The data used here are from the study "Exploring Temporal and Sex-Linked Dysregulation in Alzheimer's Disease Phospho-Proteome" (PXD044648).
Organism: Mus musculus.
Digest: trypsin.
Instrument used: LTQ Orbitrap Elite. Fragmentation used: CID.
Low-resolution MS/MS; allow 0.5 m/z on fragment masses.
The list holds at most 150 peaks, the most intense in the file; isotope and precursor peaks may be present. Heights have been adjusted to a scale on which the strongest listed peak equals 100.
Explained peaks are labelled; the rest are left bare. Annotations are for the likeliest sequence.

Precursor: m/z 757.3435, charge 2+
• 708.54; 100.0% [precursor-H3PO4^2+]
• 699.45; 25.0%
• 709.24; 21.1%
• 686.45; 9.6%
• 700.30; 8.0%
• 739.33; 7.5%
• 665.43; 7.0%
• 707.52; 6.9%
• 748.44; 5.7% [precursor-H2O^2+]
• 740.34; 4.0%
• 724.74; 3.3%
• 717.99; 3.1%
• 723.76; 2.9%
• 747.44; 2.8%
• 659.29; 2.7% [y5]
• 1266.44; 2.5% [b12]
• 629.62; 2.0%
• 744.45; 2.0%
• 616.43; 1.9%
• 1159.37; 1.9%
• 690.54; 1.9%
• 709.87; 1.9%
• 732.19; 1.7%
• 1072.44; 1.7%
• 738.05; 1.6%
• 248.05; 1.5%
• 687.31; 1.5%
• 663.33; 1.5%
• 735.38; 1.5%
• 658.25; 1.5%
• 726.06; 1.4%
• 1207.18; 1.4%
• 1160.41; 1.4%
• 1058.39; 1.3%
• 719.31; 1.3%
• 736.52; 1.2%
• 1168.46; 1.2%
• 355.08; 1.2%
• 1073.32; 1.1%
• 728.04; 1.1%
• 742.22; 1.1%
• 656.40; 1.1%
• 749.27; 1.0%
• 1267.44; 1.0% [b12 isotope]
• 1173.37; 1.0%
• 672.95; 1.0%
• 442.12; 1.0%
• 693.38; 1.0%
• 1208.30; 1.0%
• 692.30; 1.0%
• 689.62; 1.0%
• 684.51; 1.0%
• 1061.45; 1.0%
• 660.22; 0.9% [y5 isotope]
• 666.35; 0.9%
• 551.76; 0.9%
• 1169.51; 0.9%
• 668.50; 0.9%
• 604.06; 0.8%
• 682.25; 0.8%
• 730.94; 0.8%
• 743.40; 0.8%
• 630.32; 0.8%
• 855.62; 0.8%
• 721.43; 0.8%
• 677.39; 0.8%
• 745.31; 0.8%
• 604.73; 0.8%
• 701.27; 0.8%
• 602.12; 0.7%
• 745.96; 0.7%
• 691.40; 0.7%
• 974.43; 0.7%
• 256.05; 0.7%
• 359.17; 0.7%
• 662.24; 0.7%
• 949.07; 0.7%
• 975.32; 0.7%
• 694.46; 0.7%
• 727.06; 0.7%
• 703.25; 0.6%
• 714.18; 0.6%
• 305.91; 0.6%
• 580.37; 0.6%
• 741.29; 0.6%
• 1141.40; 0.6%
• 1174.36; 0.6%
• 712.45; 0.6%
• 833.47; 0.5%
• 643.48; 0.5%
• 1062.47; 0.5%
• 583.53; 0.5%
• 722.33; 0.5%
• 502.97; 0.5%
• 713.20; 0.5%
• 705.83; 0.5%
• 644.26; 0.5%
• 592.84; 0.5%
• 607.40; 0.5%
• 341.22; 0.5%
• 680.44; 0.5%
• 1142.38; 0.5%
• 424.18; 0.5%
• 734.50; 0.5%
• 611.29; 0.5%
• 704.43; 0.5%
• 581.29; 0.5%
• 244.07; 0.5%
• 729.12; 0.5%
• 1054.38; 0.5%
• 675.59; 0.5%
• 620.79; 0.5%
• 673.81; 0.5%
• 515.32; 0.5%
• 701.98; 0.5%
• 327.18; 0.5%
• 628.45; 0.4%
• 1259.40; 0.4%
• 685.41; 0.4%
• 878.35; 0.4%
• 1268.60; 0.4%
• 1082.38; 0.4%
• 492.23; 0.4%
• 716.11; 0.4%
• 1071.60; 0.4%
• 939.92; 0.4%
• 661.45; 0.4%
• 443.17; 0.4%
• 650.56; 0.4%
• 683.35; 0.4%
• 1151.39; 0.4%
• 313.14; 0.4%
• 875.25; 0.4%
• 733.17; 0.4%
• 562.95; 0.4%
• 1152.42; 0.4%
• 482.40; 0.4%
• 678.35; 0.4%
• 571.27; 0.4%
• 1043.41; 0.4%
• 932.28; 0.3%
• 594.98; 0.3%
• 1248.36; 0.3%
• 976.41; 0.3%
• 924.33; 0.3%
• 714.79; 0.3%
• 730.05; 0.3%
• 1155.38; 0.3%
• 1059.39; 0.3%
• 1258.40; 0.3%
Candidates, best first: {"SPAVSPSKTS(ph)EDTK": "moderate, 70%", "SPAVSPS(ph)KTSEDTK": "very low, 10%", "SPAVSPSKT(ph)SEDTK": "very low, 10%"}
Localization is not certain.
Protein match: Beta-adducin (Add2, Q9QYB8); Protein positions: 614-627; Taxon: Mus musculus